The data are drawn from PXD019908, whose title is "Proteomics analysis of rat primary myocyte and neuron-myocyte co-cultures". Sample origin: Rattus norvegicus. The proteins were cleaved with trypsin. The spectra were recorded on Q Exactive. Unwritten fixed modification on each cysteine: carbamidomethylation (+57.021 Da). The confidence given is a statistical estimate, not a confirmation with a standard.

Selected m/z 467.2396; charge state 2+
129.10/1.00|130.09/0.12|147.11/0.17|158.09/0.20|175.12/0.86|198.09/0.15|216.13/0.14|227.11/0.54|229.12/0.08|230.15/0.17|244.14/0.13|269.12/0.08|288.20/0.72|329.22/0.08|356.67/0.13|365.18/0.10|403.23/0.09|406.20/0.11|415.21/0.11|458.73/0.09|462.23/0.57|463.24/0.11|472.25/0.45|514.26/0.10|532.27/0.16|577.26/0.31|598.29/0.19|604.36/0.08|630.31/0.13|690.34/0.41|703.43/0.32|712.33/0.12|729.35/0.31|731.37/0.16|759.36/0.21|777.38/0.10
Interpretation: SRLDGTER
How sure: near certain, 99%
Other candidates: n/a
Modifications: none | Formula: C36H64N14O15 | Mass error: -3.1 ppm | Explained intensity: 47% | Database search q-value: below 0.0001 | Protein match: Prolow-density lipoprotein receptor-related protein 1 (Lrp1, G3V928) | Location: 2037-2044 | Neutral mass: 932.465 Da
Ion assignments: 175.12 (y1); 462.23 (y4); 227.11 (b2-NH3); 472.25 (b4); 690.34 (y6); 577.26 (y5); 759.36 (b7); 158.09 (y1-NH3); 244.14 (b2); 630.31 (b6); 415.21 (y7-NH3++); 458.73 (parent-NH3++); 229.12 (internal LD)